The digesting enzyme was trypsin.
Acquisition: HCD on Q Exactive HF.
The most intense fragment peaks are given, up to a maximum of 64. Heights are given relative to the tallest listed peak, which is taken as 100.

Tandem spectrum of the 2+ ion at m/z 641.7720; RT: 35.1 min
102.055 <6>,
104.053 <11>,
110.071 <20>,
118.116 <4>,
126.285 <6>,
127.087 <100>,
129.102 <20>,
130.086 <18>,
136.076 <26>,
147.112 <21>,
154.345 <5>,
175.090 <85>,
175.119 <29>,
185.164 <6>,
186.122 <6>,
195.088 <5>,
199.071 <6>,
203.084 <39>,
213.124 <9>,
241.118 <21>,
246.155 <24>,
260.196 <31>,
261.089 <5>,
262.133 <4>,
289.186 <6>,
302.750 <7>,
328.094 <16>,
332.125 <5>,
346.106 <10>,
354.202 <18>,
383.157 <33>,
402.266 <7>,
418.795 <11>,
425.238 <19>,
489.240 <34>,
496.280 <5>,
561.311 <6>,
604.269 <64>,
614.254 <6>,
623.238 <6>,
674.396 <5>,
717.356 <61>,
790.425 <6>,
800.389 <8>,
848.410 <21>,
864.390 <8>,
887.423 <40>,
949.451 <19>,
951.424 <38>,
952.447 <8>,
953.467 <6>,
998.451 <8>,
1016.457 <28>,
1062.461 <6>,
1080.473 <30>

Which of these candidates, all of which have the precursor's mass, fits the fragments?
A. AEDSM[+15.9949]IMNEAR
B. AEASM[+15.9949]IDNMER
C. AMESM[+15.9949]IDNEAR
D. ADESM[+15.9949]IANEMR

Answer: C
Counting the matched b and y ions gives 3 for A, 1 for B, 10 for C and 1 for D.

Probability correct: 99%
Peak annotations:
175.119: y1
246.155: y2
489.240: y4
604.269: y5
717.356: y6
864.390: y7
951.424: y8
1080.473: y9
203.084: b2
332.125: b3
800.389: y7-CH4SO
887.423: y8-CH4SO
1016.457: y9-CH4SO
1062.461: y9-H2O
175.090: a2
261.089: ME internal
102.055: immonium E
104.053: immonium M